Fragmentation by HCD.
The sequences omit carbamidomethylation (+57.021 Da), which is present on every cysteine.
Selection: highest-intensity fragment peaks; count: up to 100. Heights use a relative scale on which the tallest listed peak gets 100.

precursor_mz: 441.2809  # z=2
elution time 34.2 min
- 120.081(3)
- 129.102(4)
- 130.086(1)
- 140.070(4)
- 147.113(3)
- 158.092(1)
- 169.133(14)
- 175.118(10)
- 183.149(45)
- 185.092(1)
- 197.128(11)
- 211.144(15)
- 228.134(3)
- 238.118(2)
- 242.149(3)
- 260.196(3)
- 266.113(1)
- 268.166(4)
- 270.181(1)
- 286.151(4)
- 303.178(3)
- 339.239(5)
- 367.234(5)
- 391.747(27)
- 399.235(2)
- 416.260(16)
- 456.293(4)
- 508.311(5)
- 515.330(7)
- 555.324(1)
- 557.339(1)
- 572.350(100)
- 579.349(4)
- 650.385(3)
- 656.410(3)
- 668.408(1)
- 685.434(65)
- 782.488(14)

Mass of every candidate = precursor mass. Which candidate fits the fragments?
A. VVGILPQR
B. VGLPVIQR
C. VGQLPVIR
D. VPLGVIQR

D

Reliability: 99%
Fragment annotation:
158.09	y1-NH3
169.13	a2
175.12	y1
183.15	int PL-CO
197.13	b2
211.14	int PL
242.15	int IQ
268.17	int PLG
270.18	int LGV
286.15	y2-NH3
303.18	y2
339.24	a4
367.23	b4
391.75	y7++
399.24	y3-NH3
416.26	y3
515.33	y4
555.32	y5-NH3
572.35	y5
668.41	y6-NH3
685.43	y6
782.49	y7